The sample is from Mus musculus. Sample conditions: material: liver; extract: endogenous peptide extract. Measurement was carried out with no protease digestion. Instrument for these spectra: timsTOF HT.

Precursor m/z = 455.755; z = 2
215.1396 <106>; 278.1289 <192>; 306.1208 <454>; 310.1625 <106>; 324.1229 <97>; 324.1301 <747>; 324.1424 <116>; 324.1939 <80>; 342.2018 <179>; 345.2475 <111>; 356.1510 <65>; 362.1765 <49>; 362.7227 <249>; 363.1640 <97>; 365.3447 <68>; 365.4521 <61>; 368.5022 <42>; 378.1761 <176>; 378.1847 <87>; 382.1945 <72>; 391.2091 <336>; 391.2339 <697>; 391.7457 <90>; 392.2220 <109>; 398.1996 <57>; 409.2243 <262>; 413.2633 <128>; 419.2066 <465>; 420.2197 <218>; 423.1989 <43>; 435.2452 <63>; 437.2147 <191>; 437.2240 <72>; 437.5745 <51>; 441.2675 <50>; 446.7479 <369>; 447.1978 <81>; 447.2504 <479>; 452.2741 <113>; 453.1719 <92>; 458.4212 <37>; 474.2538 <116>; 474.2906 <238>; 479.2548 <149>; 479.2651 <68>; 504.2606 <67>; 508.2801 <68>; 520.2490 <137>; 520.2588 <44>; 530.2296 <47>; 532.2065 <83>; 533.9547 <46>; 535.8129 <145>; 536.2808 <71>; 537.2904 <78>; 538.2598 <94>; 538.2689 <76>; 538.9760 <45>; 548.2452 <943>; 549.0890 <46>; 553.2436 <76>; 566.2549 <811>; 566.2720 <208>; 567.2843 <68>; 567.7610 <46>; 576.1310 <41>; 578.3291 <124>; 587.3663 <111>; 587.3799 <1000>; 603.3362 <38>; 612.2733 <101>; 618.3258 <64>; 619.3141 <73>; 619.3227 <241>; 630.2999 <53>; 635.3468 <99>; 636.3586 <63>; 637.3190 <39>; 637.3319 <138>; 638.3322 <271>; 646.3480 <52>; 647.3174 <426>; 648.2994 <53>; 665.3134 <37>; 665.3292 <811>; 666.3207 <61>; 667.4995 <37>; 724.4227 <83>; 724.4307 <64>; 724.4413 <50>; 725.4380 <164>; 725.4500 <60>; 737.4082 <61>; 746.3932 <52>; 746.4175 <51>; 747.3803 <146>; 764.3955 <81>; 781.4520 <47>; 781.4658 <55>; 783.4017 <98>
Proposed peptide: EGHIEVVK
Confidence: confident, 99%
Next best: none
Modified residues: none
Intensity explained: 53%
Bond coverage: 7 of 7
Protein: Glutaminase liver isoform, mitochondrial (Gls2, Q571F8)
Location: 529-536
Taxon: Mus musculus
Precursor neutral mass: 909.495 Da
Residues the ladder does not order: none
Annotation: 306.1208 [b3-H2O], 324.1301 [b3], 324.1939 [internal IEV-H2O], 342.2018 [internal IEV], 345.2475 [y3], 362.7227 [y6++], 391.2339 [y7++], 419.2066 [b4-H2O], 437.2147 [b4], 441.2675 [internal IEVV], 446.7479 [p-H2O++], 474.2906 [y4], 479.2651 [internal HIEV], 538.2598 [a5], 548.2452 [b5-H2O], 566.2549 [b5], 587.3799 [y5], 637.3319 [a6], 647.3174 [b6-H2O], 665.3292 [b6], 724.4307 [y6], 746.3932 [b7-H2O], 764.3955 [b7], 781.4520 [y7]